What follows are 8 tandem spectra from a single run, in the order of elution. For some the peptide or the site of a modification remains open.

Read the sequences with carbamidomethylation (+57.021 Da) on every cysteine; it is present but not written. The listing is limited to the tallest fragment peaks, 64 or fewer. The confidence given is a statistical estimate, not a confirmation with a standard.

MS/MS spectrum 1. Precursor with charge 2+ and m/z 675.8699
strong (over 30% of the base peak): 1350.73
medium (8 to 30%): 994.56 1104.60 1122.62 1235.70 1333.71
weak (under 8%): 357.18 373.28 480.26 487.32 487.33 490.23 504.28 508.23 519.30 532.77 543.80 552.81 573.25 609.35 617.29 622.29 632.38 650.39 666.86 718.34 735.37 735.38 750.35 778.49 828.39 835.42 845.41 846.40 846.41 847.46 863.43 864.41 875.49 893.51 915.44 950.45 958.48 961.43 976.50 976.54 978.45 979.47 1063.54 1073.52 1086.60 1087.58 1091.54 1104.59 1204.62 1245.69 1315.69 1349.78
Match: DLQTDKYNLLK (very strong)
Calculated mass: 1349.7191 Da; Precursor error: +4.6 ppm
Assignments:
m/z 373.28: y3
m/z 487.32: y4
m/z 650.39: y5
m/z 778.49: y6
m/z 893.51: y7
m/z 994.56: y8
m/z 1122.62: y9
m/z 1235.70: y10
m/z 357.18: b3
m/z 573.25: b5
m/z 864.41: b7
m/z 978.45: b8
m/z 1091.54: b9
m/z 1204.62: b10
m/z 875.49: y7-18
m/z 976.54: y8-18
m/z 1104.60: y9-18
m/z 552.81: y9-18(2+)
m/z 609.35: y10-18(2+)
m/z 846.40: b7-18
m/z 961.43: b8-17
m/z 1073.52: b9-18
m/z 950.45: a8
m/z 1063.54: a9
m/z 666.86: precursor-18(2+)
m/z 1350.73: precursor
m/z 504.28: internal YNLL

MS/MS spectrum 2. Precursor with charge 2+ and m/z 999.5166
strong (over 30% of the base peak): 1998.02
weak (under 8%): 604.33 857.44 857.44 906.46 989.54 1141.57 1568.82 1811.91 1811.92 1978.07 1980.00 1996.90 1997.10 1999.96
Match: SVGGEISNLGTEHISQLEK (weak)
Assignments:
m/z 604.33: y5
m/z 1141.57: y10
m/z 1568.82: y14
m/z 1811.91: y17
m/z 906.46: y17(2+)
m/z 857.44: b9
m/z 1998.02: precursor

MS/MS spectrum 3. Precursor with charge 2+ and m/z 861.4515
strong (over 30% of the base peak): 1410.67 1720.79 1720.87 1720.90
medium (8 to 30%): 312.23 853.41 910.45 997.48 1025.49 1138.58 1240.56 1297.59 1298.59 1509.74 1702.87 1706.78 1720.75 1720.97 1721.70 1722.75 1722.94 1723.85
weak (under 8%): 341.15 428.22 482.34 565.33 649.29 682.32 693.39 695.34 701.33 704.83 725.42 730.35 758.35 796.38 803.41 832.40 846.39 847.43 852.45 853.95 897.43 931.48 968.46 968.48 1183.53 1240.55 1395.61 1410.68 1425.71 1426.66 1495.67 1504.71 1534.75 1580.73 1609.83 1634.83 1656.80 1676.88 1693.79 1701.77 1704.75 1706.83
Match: IVVLGGGESGCGAAYLAK (very strong)
Calculated mass: 1720.8818 Da; Precursor error: +3.9 ppm
Assignments:
m/z 565.33: y5
m/z 693.39: y7
m/z 853.41: y8
m/z 910.45: y9
m/z 997.48: y10
m/z 1183.53: y12
m/z 1240.56: y13
m/z 1297.59: y14
m/z 649.29: y14(2+)
m/z 1410.67: y15
m/z 1509.74: y16
m/z 312.23: b3
m/z 482.34: b5
m/z 725.42: b8
m/z 852.45: precursor-18(2+)

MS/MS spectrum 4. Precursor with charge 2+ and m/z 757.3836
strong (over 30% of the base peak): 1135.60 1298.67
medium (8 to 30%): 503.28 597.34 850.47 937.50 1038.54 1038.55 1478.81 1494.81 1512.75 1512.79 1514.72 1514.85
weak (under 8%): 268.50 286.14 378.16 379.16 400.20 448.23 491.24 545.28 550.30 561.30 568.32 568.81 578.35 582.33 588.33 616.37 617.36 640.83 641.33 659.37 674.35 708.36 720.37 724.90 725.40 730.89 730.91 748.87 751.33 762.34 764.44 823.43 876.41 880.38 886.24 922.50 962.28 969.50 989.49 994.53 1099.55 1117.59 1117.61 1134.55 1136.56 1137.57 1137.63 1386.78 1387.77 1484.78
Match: SQYPTSSFIENIK (very strong)
Calculated mass: 1512.7460 Da; Precursor error: +4.4 ppm
Assignments:
m/z 503.28: y4
m/z 616.37: y5
m/z 850.47: y7
m/z 937.50: y8
m/z 1038.55: y9
m/z 1135.60: y10
m/z 1298.67: y11
m/z 379.16: b3
m/z 751.33: b7
m/z 1117.59: y10-18
m/z 640.83: y11-18(2+)
m/z 641.33: y11-17(2+)
m/z 880.38: b8-18
m/z 748.87: precursor-17(2+)
m/z 286.14: internal PTS

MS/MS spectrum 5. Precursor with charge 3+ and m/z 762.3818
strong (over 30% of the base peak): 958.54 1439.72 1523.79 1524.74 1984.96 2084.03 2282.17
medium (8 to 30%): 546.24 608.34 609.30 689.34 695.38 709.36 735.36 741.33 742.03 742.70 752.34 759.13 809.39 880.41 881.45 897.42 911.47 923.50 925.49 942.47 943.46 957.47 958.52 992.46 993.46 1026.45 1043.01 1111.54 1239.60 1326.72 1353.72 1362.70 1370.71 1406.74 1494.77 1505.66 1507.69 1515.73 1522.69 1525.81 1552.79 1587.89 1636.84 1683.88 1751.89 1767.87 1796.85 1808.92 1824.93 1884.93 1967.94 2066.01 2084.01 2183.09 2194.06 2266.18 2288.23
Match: TTVTDNTLSLQGMEVSMTTKK (strong)
Calculated mass: 2284.1290 Da; Precursor error: -2.4 ppm
Assignments:
m/z 608.34: y5
m/z 695.38: y6
m/z 923.50: y8
m/z 1111.54: y10
m/z 1239.60: y11
m/z 1439.72: y13
m/z 1552.79: y14
m/z 1767.87: y16
m/z 1636.84: y15-17
m/z 2066.01: y19-17

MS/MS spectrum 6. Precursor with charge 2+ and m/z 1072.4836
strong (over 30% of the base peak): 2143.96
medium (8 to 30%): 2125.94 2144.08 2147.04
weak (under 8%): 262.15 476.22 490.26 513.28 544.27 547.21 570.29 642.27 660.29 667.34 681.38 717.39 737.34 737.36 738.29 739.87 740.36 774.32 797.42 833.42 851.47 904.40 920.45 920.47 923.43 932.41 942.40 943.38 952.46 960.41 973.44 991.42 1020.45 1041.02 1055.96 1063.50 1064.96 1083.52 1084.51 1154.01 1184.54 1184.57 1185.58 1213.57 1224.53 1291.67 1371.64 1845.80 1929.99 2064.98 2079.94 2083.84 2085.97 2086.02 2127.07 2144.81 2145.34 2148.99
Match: EASSDGINWTYSPM[Oxidation]VDISR (strong)
Calculated mass: 2142.9528 Da; Precursor error: -0.1 ppm
Assignments:
m/z 262.15: y2
m/z 490.26: y4
m/z 833.42: y7
m/z 920.45: y8
m/z 1083.52: y9
m/z 1184.57: y10
m/z 547.21: b6
m/z 660.29: b7
m/z 774.32: b8
m/z 960.41: b9
m/z 1224.53: b11
m/z 642.27: b7-18
m/z 942.40: b9-18
m/z 943.38: b9-17
m/z 1063.50: precursor-18(2+)
m/z 2143.96: precursor

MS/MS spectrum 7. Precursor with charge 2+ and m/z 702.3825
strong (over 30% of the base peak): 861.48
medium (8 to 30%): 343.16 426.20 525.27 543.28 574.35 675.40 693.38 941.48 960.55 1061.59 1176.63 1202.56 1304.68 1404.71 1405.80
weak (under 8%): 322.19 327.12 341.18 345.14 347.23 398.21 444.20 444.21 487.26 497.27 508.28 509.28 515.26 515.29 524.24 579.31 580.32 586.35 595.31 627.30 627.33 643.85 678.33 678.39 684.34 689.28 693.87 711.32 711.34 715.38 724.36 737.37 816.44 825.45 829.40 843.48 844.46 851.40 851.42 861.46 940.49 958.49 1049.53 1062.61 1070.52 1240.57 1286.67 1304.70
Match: VGADTVWTNLISK (very strong)
Calculated mass: 1402.7456 Da; Precursor error: +3.4 ppm
Assignments:
m/z 347.23: y3
m/z 574.35: y5
m/z 675.40: y6
m/z 861.48: y7
m/z 960.55: y8
m/z 1061.59: y9
m/z 1176.63: y10
m/z 1304.68: y12
m/z 343.16: b4
m/z 444.21: b5
m/z 543.28: b6
m/z 843.48: y7-18
m/z 844.46: y7-17
m/z 1286.67: y12-18
m/z 426.20: b5-18
m/z 525.27: b6-18
m/z 711.34: b7-18
m/z 693.38: precursor-18(2+)
m/z 693.87: precursor-17(2+)
m/z 345.14: internal GADT
m/z 515.26: internal WTNL

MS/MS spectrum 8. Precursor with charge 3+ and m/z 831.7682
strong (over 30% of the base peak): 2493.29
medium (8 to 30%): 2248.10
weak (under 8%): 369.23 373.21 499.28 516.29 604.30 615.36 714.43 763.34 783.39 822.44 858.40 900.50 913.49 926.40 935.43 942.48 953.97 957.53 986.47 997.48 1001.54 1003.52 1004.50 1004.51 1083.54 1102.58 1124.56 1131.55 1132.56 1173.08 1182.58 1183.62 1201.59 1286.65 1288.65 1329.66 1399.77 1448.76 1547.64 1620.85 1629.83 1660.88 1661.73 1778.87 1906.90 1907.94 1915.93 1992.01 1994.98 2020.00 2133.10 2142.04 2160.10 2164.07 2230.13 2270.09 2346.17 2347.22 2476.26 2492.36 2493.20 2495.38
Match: RYPAIIFEMEREAGDQILDVK (strong)
Calculated mass: 2492.2733 Da; Precursor error: +3.8 ppm
Assignments:
m/z 1003.52: y17(2+)
m/z 714.43: b6
m/z 1778.87: b15
m/z 1906.90: b16
m/z 953.97: b16(2+)
m/z 2020.00: b17
m/z 2133.10: b18
m/z 2248.10: b19
m/z 1124.56: b19(2+)
m/z 2347.22: b20
m/z 2230.13: b19-18
m/z 1992.01: a17
m/z 2493.29: precursor

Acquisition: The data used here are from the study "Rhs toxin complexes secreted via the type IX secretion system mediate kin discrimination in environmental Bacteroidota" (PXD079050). The sample is from Chryseobacterium nematophagum. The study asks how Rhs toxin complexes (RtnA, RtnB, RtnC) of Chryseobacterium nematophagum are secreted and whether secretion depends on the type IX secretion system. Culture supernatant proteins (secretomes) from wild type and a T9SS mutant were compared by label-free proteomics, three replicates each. Experimental condition: material: culture supernatant (secreted proteins); time: overnight culture; extract: TCA precipitation. Peptides were produced with trypsin as the protease. Which instrument? timsTOF HT.